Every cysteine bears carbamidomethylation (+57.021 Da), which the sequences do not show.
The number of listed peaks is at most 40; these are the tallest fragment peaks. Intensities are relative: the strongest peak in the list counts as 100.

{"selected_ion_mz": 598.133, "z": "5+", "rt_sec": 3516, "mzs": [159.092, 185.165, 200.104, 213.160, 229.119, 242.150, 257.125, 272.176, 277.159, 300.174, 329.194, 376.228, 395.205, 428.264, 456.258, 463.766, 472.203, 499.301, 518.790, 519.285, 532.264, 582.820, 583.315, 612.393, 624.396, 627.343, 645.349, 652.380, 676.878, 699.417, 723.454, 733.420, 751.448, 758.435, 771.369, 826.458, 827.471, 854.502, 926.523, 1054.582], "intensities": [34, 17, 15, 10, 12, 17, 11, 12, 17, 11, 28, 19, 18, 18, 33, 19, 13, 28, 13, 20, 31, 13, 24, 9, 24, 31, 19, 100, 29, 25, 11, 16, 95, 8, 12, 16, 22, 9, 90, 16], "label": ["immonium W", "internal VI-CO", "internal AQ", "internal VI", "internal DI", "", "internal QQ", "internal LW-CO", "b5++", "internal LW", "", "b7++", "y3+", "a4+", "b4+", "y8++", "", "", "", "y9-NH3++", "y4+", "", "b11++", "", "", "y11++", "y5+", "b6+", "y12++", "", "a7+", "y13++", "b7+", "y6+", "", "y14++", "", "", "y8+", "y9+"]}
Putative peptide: ARDIPVVIDADGLWLVAQQPALIHGYR [0.99]
Modifications: none | Backbone bonds with an ion: 15 of 26 | Taxon: Homo sapiens | Precursor neutral mass: 2985.629 Da

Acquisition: Sample from Homo sapiens. Protease: trypsin. Acquired with HCD fragmentation.